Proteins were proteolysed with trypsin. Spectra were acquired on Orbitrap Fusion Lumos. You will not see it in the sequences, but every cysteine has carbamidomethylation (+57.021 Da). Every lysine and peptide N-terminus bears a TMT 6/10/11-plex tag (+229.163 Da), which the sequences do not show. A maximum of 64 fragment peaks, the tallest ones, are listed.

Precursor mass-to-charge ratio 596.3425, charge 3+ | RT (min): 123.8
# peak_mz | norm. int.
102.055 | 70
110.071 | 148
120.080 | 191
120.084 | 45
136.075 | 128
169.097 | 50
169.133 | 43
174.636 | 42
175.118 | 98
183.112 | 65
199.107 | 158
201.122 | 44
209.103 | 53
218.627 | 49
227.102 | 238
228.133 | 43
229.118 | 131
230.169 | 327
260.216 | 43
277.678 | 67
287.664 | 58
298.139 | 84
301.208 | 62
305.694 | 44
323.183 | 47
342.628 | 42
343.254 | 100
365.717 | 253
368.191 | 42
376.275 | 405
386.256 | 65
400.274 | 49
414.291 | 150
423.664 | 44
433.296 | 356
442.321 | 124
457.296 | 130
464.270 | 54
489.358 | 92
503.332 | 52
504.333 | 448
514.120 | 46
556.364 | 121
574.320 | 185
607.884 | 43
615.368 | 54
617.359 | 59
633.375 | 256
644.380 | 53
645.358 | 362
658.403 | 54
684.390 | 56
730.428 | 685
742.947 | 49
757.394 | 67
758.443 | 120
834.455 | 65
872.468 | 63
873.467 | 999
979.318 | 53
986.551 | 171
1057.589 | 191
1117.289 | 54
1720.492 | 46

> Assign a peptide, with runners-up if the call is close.
AICALDLAPEAGK
Assignment confidence: secure, 99%

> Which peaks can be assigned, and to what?
y1+ at 376.275, y2+ at 433.296, y3+ at 504.333, y4+ at 633.375, y5+ at 730.428, y5++ at 365.717, b1+ at 301.208, b2+ at 414.291, b3+ at 574.320, b4+ at 645.358, b5+ at 758.443, b6+ at 873.467, b7+ at 986.551, b8+ at 1057.589, y4-H2O+ at 615.368, a4+ at 617.359, int AP at 169.097, int PE-CO at 199.107, int LD-CO at 201.122, int PE at 227.102, int LD at 229.118, int APE at 298.139, immonium E at 102.055, whole tag at 230.169